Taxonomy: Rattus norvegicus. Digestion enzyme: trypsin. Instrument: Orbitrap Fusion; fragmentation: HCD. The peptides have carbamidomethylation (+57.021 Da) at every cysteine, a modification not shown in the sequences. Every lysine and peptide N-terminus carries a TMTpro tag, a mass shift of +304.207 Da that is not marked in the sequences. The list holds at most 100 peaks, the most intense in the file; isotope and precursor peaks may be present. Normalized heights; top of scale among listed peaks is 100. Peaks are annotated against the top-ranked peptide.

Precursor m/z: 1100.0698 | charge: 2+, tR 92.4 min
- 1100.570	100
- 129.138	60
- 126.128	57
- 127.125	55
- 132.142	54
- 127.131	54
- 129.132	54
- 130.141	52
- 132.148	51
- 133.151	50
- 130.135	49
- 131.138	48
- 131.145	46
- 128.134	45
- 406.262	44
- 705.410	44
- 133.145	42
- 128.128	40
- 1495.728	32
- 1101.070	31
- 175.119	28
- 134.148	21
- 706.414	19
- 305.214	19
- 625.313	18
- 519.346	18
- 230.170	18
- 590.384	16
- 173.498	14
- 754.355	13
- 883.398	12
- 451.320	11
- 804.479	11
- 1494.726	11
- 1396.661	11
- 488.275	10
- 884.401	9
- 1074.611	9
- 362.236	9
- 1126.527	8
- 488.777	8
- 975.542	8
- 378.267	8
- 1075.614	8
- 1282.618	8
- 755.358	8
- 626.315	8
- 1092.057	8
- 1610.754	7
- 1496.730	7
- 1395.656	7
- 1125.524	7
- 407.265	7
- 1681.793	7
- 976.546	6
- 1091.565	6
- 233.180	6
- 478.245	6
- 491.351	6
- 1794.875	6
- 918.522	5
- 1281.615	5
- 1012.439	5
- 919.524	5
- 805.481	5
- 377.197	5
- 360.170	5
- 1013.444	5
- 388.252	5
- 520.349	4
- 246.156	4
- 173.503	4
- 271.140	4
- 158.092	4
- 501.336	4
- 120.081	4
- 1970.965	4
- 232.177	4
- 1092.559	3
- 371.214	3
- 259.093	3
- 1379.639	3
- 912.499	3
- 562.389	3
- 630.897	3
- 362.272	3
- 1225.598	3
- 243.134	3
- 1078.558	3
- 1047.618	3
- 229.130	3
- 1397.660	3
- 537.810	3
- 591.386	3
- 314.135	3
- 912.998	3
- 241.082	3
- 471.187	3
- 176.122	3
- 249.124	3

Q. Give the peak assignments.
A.
y1: 175.119
y2: 246.156
y3: 377.197
y4: 478.245
y5: 625.313
y6: 754.355
y7: 883.398
y8: 1012.439
y9: 1125.524
y11: 1281.615
y12: 1395.656
y13: 1494.726
b1: 406.262
b2: 519.346
b3: 590.384
b4: 705.410
b5: 804.479
b6: 918.522
b7: 975.542
b8: 1074.611
y1-NH3: 158.092
y2-NH3: 229.130
y3-NH3: 360.170
b2-H2O: 501.336
a1: 378.267
a2: 491.351
a3: 562.389
p-NH3 2+: 1091.565
int. EE-H2O: 241.082
int. IE: 243.134
int. FT: 249.124
int. EE: 259.093
int. VNG: 271.140
imm. F: 120.081
intact tag: 305.214
reporter: 126.128
reporter: 127.125
reporter: 127.131
reporter: 128.128
reporter: 128.134
reporter: 129.132
reporter: 129.138
reporter: 130.135
reporter: 130.141
reporter: 131.138
reporter: 131.145
reporter: 132.142
reporter: 132.148
reporter: 133.145
reporter: 133.151
reporter: 134.148
y1 13C: 176.122
b1 13C: 407.265
b2 13C: 520.349
b3 13C: 591.386
y5 13C: 626.315
b4 13C: 706.414
y6 13C: 755.358
b5 13C: 805.481
y7 13C: 884.401
b6 13C: 919.524
b7 13C: 976.546
y8 13C: 1013.444
b8 13C: 1075.614
p-NH3 2+ 13C: 1092.057
p-NH3 2+ 13C2: 1092.559
y9 13C: 1126.527
y11 13C: 1282.618
y12 13C: 1396.661
y12 13C2: 1397.660

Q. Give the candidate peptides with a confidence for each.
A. TLADVNGVIEEEFTMAR
Confidence: confident

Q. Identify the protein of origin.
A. Kinesin heavy chain isoform 5C (Kif5c, P56536), residues 571 to 587.